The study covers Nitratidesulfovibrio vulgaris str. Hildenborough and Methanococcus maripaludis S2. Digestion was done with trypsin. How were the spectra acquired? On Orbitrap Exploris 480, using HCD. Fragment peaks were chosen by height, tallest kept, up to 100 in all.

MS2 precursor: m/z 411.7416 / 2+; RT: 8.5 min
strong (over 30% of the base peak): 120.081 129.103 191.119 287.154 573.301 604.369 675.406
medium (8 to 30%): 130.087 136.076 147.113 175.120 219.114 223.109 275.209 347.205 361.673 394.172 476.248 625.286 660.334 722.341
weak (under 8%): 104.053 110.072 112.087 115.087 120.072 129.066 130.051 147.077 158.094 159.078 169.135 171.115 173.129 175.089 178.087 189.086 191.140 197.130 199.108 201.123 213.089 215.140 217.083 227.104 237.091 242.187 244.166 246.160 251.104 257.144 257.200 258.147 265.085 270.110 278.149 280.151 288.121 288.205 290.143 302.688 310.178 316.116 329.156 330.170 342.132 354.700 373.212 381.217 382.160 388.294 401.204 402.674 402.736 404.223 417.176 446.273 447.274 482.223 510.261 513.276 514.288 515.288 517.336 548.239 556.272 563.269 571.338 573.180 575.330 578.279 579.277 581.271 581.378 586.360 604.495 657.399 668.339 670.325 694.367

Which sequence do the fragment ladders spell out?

The precursor has m/z 411.7416 and charge 2+, which gives a neutral mass of 821.469 Da.

y ions in order from the C-terminus, measured from water plus a proton (19.018):
y1 147.113: +128.095 = K
y2 275.209: +128.096 = K
y3 388.294: +113.085 = L/I
y4 517.336: +129.042 = E
y5 604.369: +87.033 = S
y6 675.406: +71.037 = A
From the final y ion to the whole peptide (MH+): 147.07 = F

The peptide matched here is FASEIKK; its mass is calculated as 821.465 Da. Caveat: nothing in these steps tells L from I.

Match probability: 0.99
Peaks accounted for: 120.081 imm(F), 129.103 y1-H2O, 130.087 y1-NH3, 147.113 y1, 159.078 AS internal, 189.086 SE-CO internal, 191.119 a2, 217.083 SE internal, 219.114 b2, 242.187 IK internal, 257.200 y2-H2O, 270.110 ASE-H2O internal, 275.209 y2, 278.149 a3, 288.121 ASE internal, 302.688 y5++, 330.170 SEI internal, 388.294 y3, 401.204 ASEI internal, 402.736 precursor-H2O++, 417.176 b4-H2O, 517.336 y4, 586.360 y5-H2O, 604.369 y5, 657.399 y6-H2O, 675.406 y6
Likely also present: TPDEAYK (2+), giving 199.108 b2, 310.178 y2, 381.217 y3, 510.261 y4, 625.286 y5, 722.341 y6